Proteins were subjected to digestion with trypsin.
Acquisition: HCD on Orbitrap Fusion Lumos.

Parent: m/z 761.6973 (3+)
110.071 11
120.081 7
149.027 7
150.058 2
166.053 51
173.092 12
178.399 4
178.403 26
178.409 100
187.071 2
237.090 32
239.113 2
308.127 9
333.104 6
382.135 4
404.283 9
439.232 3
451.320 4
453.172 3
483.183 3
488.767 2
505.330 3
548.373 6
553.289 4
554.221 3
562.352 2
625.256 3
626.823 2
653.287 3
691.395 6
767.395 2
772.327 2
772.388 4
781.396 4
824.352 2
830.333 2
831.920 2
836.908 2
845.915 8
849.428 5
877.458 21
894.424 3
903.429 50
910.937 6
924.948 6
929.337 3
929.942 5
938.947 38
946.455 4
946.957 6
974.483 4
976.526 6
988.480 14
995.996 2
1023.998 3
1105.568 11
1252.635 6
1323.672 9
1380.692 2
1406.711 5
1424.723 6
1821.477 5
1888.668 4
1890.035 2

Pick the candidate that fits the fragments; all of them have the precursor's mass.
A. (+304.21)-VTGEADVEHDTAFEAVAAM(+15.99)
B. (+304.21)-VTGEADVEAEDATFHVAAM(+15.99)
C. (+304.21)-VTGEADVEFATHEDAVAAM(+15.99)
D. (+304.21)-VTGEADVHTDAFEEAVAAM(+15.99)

Answer: C, (+304.21)-VTGEADVEFATHEDAVAAM(+15.99).

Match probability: 0.99
Fragment ions: 166.053 = y_1+, 237.090 = y_2+, 308.127 = y_3+, 404.283 = b_1+, 505.330 = b_2+, 562.352 = b_3+, 691.395 = b_4+, 877.458 = b_6+, 976.526 = b_7+, 1105.568 = b_8+, 1252.635 = b_9+, 1323.672 = b_10+, 1424.723 = b_11+, 781.396 = b_12++, 845.915 = b_13++, 903.429 = b_14++, 938.947 = b_15++, 988.480 = b_16++, 1023.998 = b_17++, 173.092 = y_2-CH4SO+, 1406.711 = b_11-H2O+, 772.388 = b_12-H2O++, 836.908 = b_13-H2O++, 894.424 = b_14-H2O++, 929.942 = b_15-H2O++, 187.071 = internal-GE, 239.113 = internal-TH, 382.135 = internal-HED, 453.172 = internal-HEDA, 483.183 = internal-THED, 110.071 = immonium H, 120.081 = immonium F